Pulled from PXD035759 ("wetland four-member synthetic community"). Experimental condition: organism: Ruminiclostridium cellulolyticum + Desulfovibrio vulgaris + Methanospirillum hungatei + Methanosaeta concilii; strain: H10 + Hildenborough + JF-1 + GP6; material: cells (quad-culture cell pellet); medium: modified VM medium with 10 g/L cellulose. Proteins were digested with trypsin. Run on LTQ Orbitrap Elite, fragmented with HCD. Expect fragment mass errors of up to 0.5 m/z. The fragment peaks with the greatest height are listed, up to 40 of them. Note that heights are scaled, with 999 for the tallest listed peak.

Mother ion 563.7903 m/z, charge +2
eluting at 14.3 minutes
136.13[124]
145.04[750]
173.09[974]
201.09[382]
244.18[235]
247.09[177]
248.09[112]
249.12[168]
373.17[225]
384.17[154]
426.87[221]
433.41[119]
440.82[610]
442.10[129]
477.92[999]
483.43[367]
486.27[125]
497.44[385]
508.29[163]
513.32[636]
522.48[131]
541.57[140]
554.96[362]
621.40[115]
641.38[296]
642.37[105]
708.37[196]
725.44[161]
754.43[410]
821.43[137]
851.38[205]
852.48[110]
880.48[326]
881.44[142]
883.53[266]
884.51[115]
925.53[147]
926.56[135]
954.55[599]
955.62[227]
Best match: TAAEIKEHID
Confidence: 99%
Chemical formula: C48H79N13O18
Calculated monoisotopic mass: 1125.5666 Da
Error: -0.5 ppm
Termini: one end was not made by the enzyme
Ions assigned: 145.04 -> a2, 173.09 -> b2, 244.18 -> b3, 247.09 -> y2, 373.17 -> b4, 384.17 -> y3, 433.41 -> y7-H2O 2+, 440.82 -> b8 2+, 477.92 -> y8 2+, 486.27 -> b5, 497.44 -> b9 2+, 513.32 -> y4 or y9 2+, 554.96 -> p-H2O 2+, 641.38 -> y5, 642.37 -> y5 13C, 725.44 -> b7-H2O, 754.43 -> y6, 880.48 -> b8, 881.44 -> b8 13C, 883.53 -> y7, 884.51 -> y7 13C, 954.55 -> y8, 955.62 -> y8 13C